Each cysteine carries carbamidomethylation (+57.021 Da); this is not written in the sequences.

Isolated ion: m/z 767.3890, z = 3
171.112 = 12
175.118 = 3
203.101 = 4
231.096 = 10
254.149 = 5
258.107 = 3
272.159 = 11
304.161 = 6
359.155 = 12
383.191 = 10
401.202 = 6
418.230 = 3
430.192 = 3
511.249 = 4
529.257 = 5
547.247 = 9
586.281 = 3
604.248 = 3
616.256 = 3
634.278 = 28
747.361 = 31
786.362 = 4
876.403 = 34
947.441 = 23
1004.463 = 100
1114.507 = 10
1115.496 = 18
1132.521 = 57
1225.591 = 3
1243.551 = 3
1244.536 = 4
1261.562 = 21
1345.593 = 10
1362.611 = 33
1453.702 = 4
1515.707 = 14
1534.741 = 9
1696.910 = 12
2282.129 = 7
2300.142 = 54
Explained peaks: y15 at 1696.910, b5 at 604.248, b11 at 1225.591, b13 at 1453.702, p at 2300.142
Potential peptides: {"HVDDHPPKAVEEVTVEKNEK": "60%"}
Precursor neutral mass: 2299.145 Da

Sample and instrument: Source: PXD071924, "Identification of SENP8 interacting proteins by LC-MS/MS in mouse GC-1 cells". The sample originates from Mus musculus. Sample conditions: strain: GC-1 spermatogonial cell line; material: cell lysate; extract: anti-Flag immunoprecipitation, in-gel digest. Protease: trypsin. Mass spectrometer: Orbitrap Fusion Lumos. The software merged each recognised isotope cluster into one peak at charge 1.